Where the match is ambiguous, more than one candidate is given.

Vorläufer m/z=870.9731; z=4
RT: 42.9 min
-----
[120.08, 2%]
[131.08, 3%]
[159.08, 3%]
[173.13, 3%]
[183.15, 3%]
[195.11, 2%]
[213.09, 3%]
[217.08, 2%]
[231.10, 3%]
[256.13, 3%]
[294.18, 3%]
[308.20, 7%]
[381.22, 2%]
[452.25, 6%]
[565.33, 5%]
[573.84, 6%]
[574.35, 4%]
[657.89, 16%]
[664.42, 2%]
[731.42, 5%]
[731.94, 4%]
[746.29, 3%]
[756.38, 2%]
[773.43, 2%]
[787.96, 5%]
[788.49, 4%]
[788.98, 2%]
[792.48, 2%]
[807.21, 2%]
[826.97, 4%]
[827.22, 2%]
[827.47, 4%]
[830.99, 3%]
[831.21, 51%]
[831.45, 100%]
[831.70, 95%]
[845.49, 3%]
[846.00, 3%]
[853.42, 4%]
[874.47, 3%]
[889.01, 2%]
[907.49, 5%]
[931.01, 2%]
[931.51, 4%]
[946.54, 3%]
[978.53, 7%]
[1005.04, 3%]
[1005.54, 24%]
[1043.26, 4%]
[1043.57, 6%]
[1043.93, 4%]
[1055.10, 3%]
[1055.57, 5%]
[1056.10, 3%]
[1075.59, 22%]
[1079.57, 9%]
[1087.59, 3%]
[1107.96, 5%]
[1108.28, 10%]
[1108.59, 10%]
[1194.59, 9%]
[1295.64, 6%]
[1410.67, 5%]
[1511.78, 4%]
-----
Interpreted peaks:
  573.84 y_10++
  657.89 y_12++ +PA
  731.42 y_13++ +F
  787.96 y_14++ +L
  845.49 y_15++ +D
  1005.54 y_28+++
  1075.59 y_30+++ +PI
  831.21 y_31++++ +P
  159.08 b_2 +SA
  256.13 b_3 +P
  452.25 b_9++
  565.33 y_10-NH3++
  131.08 a_2
  120.08 imm. F
  831.45 y_31++++ iso1
  831.70 y_31++++ iso2
Peptide call: SAPPIPSRPGPQSVFANSDLFPAPPQIPSRPVR via the M+1 peak - 0.75; SAPPIPSRPGPQSVFAN[Deamidated]SDLFPAPPQIPSRPVR - 0.15
A deamidated peptide is hard to tell from a heavier isotope of the unmodified one.
Protein's organism: Homo sapiens

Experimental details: The sample was taken from Homo sapiens. The peptide ions were fragmented by HCD.